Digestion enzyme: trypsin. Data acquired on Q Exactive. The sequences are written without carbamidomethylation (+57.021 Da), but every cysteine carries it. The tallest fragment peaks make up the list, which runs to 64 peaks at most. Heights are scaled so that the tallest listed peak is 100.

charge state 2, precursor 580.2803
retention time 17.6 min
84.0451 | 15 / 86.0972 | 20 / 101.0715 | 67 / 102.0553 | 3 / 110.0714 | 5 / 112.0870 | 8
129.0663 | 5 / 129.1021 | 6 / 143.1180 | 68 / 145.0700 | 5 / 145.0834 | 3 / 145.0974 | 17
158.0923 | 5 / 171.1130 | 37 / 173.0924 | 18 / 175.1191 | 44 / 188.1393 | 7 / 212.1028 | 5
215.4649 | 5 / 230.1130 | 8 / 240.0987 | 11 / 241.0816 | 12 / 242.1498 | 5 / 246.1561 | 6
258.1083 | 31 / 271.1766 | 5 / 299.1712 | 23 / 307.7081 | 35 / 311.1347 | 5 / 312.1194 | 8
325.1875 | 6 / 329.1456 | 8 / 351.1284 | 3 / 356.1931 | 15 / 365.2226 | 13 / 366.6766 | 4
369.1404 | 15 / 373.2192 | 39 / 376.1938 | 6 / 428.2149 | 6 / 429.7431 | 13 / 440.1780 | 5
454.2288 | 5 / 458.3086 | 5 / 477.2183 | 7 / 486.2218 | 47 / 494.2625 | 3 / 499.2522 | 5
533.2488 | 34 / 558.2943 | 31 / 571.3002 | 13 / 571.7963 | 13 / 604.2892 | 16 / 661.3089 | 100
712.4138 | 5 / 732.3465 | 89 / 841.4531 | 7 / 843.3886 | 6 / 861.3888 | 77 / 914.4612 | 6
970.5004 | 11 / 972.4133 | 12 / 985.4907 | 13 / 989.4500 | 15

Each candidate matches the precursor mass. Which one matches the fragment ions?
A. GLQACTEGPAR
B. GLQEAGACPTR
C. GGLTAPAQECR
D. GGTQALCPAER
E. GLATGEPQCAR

B
Number of matched b and y ions: 6 for A, 13 for B, 1 for C, 1 for D and 5 for E.

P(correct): 99%
Peak labels: imm E-H2O (84.0451) | imm L/I (86.0972) | imm Q (101.0715) | imm E (102.0553) | imm R-NH3 (112.0870) | int AG (129.0663) | a2 (143.1180) | y1-NH3 (158.0923) | b2 (171.1130) | y1 (175.1191) | int QE-CO (230.1130) | int QE-H2O (240.0987) | int LQ (242.1498) | int QE (258.1083) | a3 (271.1766) | b3 (299.1712) | int QEA-H2O (311.1347) | int QEA (329.1456) | y3-NH3 (356.1931) | y7 2+ (366.6766) | y3 (373.2192) | b4 (428.2149) | y9-H2O 2+ (486.2218) | b5 (499.2522) | y4 (533.2488) | y5 (604.2892) | y6 (661.3089) | y7 (732.3465) | y8 (861.3888) | y9-NH3 (972.4133) | y9 (989.4500)